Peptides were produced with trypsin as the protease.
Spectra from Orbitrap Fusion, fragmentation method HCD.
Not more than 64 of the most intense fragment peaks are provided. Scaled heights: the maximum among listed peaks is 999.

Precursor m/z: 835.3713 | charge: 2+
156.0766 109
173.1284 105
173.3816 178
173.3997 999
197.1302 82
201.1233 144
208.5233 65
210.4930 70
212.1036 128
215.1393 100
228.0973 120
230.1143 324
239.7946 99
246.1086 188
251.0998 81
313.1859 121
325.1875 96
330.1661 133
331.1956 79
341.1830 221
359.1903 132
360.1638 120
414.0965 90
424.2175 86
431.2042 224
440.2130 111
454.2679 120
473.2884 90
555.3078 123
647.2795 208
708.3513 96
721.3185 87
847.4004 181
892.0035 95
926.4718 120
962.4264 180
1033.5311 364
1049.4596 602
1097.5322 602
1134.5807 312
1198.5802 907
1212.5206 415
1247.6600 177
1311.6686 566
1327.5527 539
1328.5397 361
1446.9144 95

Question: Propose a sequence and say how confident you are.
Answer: GATLDYSDSLSEAGFH
Certainty: 0.99

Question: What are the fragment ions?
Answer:
y1	156.0766
b3-H2O	212.1036
b3	230.1143
b4-H2O	325.1875
internal TLD	330.1661
y3	360.1638
y4	431.2042
b5-H2O	440.2130
y6	647.2795
y8	847.4004
y9	962.4264
y10	1049.4596
y11	1212.5206
y12	1327.5527

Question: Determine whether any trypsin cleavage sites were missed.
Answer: None present.